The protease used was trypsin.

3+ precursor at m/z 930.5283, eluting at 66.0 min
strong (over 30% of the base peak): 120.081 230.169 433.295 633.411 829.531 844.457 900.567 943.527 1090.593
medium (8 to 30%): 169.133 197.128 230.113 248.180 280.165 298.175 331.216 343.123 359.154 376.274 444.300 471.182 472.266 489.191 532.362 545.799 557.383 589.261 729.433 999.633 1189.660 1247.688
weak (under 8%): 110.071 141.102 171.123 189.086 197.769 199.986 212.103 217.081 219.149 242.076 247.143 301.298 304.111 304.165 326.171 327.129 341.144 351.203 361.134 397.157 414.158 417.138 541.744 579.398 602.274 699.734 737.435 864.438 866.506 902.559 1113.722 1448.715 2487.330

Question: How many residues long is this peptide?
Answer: The peptide is 23 residues long.

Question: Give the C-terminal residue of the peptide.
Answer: Lysine, i.e. K.

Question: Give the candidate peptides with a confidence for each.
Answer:
1. [TMT6plex]-TIIGDDVFVGSDTQLVAPVTVGK[TMT6plex] | 99%

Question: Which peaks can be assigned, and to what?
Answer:
- 120.081: imm. F
- 169.133: PV-CO internal
- 189.086: DT-CO internal
- 197.128: PV internal
- 212.103: TQ-H2O internal
- 217.081: DT internal
- 219.149: VF-CO internal
- 230.113: TQ internal
- 230.169: intact tag
- 247.143: VF internal
- 280.165: PVT-H2O internal
- 298.175: PVT internal
- 304.111: SDT internal
- 304.165: FVG internal
- 331.216: b(1)
- 359.154: VGSD internal
- 361.134: GSDT internal
- 376.274: y(1)
- 433.295: y(2)
- 444.300: b(2)
- 532.362: y(3)
- 557.383: b(3)
- 633.411: y(4)
- 729.433: b(5)
- 829.531: y(6)
- 844.457: b(6)
- 900.567: y(7)
- 943.527: b(7)
- 999.633: y(8)
- 1090.593: b(8)
- 1189.660: b(9)